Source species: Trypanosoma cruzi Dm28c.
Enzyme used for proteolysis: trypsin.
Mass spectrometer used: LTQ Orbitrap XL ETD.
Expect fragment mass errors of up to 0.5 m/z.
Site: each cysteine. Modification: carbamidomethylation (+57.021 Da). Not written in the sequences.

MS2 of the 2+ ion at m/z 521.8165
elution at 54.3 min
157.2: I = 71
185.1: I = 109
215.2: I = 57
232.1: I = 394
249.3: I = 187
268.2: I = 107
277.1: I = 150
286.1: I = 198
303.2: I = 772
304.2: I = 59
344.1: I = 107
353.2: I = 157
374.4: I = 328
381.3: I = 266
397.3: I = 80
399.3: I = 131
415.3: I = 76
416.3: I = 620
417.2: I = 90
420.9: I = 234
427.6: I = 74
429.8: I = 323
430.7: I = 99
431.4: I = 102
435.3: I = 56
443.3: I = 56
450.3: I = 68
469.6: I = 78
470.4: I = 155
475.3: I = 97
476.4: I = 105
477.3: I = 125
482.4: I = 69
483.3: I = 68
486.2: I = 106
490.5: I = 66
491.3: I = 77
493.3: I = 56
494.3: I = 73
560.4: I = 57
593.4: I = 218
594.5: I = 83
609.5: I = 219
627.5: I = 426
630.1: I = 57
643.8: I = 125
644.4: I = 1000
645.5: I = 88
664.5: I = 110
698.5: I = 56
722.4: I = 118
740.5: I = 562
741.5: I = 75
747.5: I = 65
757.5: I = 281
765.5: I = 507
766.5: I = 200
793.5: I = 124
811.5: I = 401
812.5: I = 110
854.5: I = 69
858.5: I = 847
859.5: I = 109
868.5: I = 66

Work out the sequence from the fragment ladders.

Charge 2+ and m/z 521.8165 put the neutral mass of the precursor at 1041.618 Da.

Beginning at water plus a proton (19.018), read the y ions from the C-terminus:
y2 232.1: +213.1 = a gap that fits G + R, or N + V (order open)
y3 303.2: +71.1 = A
y4 416.3: +113.1 = L/I
y6 644.4: +228.1 = a gap that fits D + L/I, or E + V, or M + P, or N + N (order open)
y7 757.5: +113.1 = L/I
y8 858.5: +101.0 = T
End of the y ladder to MH+: 184.1 = a gap that fits A + L/I, or P + S (order open)

b-ion ladder, read starting at the N-terminus, from a single proton (1.007):
b2 185.1: +184.1 = a gap that fits A + L/I, or P + S (order open)
b3 286.1: +101.0 = T
b4 399.3: +113.2 = L/I
b6 627.5: +228.2 = a gap that fits D + L/I, or E + V, or M + P, or N + N (order open)
b7 740.5: +113.0 = L/I
b8 811.5: +71.0 = A
b9 868.5: +57.0 = G
The gap from the last b ion to the whole peptide (MH+, less water) is 156.1, which corresponds to R

These steps get as far as <gap 184.1>TL<gap 228.2>LAGR, leaving the gaps open. L is written for L/I.

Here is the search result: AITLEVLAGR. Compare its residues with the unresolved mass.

AI accounts for the 184.1 gap (calc. 184.121).
EV accounts for the 228.2 gap (calc. 228.111).
Calculated mass 1041.618 Da; observed 1041.618 Da.

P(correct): 0.99
Annotated peaks: [(232.1, "y_2"), (303.2, "y_3"), (416.3, "y_4"), (644.4, "y_6"), (757.5, "y_7"), (858.5, "y_8"), (429.8, "y_8²⁺"), (486.2, "y_9²⁺"), (185.1, "b_2"), (286.1, "b_3"), (399.3, "b_4"), (627.5, "b_6"), (740.5, "b_7"), (811.5, "b_8"), (868.5, "b_9"), (215.2, "y_2-NH3"), (268.2, "b_3-H2O"), (381.3, "b_4-H2O"), (722.4, "b_7-H2O"), (793.5, "b_8-H2O"), (417.2, "y_4 M+1"), (645.5, "y_6 M+1"), (741.5, "b_7 M+1"), (812.5, "b_8 M+1"), (859.5, "y_8 M+1")]